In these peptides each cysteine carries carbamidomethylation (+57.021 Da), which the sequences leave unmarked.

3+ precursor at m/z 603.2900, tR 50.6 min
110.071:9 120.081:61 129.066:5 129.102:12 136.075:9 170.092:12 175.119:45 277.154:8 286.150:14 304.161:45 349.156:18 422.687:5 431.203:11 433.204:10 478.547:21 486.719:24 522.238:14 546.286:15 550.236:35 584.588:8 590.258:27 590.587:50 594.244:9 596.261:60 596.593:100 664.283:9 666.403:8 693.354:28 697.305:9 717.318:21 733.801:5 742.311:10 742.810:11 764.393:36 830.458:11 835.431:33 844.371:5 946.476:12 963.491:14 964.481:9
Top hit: [+42.0106]-QQDHFFQAAFLEER, 90%
Elemental formula: C82H114N22O25; Monoisotopic mass: 1806.8325 Da; Error: +8.6 ppm; Bond coverage: 8 of 13; Source protein: Pleckstrin (PLEK, P08567); Position in protein: 76-89; Species: Homo sapiens; Order not fixed by the main ion series: Q1-F6
Explained peaks: 175.119 [y1], 304.161 [y2], 433.204 [y3], 546.286 [y4], 693.354 [y5], 764.393 [y6], 835.431 [y7], 963.491 [y8], 286.150 [y2-H2O], 110.071 [H immonium], 120.081 [F immonium]

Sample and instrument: The sample material stems from Homo sapiens. The digesting enzyme was trypsin. The experiment used HCD for fragmentation.